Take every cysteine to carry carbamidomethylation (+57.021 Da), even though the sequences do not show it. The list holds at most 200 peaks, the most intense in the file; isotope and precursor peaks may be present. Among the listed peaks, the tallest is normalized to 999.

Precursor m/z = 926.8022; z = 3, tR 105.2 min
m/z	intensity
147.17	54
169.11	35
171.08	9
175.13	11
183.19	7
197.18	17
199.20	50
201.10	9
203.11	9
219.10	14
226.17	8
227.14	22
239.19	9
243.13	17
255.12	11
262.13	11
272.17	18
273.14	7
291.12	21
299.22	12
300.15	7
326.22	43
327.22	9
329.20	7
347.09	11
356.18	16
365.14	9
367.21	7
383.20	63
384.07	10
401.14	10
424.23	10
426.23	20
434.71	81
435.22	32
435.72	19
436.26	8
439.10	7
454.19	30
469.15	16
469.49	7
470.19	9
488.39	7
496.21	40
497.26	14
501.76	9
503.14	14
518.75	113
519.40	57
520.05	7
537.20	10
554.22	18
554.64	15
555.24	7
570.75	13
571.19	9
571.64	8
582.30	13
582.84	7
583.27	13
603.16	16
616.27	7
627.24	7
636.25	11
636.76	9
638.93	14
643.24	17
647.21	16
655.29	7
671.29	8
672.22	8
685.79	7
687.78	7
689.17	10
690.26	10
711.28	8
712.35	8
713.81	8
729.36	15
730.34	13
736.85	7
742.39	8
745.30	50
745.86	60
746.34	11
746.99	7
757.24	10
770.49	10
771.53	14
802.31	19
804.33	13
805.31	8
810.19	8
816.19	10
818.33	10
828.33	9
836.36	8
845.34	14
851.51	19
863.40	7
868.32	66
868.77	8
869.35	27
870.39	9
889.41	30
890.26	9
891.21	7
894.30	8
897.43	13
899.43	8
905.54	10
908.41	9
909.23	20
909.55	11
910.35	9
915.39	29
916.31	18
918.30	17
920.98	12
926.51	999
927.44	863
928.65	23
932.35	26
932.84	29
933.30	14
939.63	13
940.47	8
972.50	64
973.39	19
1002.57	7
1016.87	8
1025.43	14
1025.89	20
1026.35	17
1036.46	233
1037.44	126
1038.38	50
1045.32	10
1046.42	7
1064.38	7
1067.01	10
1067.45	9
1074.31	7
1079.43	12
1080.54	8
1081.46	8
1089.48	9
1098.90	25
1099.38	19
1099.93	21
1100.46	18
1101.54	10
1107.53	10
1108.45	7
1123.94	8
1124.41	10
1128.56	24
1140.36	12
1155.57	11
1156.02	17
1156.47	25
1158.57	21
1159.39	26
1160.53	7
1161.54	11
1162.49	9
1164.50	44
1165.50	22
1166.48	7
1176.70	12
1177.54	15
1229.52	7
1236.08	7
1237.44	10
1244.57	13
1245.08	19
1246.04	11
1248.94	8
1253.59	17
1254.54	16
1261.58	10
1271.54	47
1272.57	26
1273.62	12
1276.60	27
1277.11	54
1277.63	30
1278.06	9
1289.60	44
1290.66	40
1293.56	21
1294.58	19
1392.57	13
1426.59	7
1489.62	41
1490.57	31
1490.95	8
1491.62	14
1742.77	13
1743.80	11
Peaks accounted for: 175.13 (y1), 262.13 (y2), 496.21 (y4), 643.24 (y5), 868.32 (y7), 434.71 (y7^2), 1036.46 (y9), 518.75 (y9^2), 1107.53 (y10), 1164.50 (y11), 1293.56 (y12), 1392.57 (y13), 1489.62 (y14), 745.86 (y14^2), 802.31 (y15^2), 932.84 (y18^2), 1025.89 (y20^2), 1098.90 (y21^2), 1277.11 (y25^2), 851.51 (y25^3), 227.14 (b2), 469.15 (b5), 582.30 (b6), 729.36 (b7), 915.39 (b9), 1002.57 (b10), 1289.60 (b13), 1742.77 (b18), 711.28 (b7-H2O), 712.35 (b7-NH3), 897.43 (b9-H2O), 1158.57 (b12-H2O), 199.20 (a2), 497.26 (y4 isotope), 916.31 (b9 isotope), 1037.44 (y9 isotope), 1108.45 (y10 isotope), 1165.50 (y11 isotope), 1290.66 (b13 isotope), 1294.58 (y12 isotope), 1490.57 (y14 isotope), 1743.80 (b18 isotope)
Interpretation: ILGGQLM(+15.99)SVSSSLPVEGAPAPQM(+15.99)PHSR
Certainty: very high
Could also be: none
Formula: C118H196N34O39S2 | Monoisotopic mass: 2777.3840 Da | Precursor error: +0.3 ppm | From protein: 3'-5' exoribonuclease 1 (Eri1, Q7TMF2) | Location: 318-344 | Organism: Mus musculus | Observed mass: 2777.385 Da | Order taken from the database: G3-Q5, S8-V9, P19-A20, P21-Q22, P24-H25

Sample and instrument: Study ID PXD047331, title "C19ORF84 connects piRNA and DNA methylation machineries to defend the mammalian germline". The sample was taken from Mus musculus. Protein cleavage by trypsin. Instrument = Orbitrap Fusion Lumos; fragmentation = HCD. Fragments were measured at unit resolution, so match them within 0.5 m/z.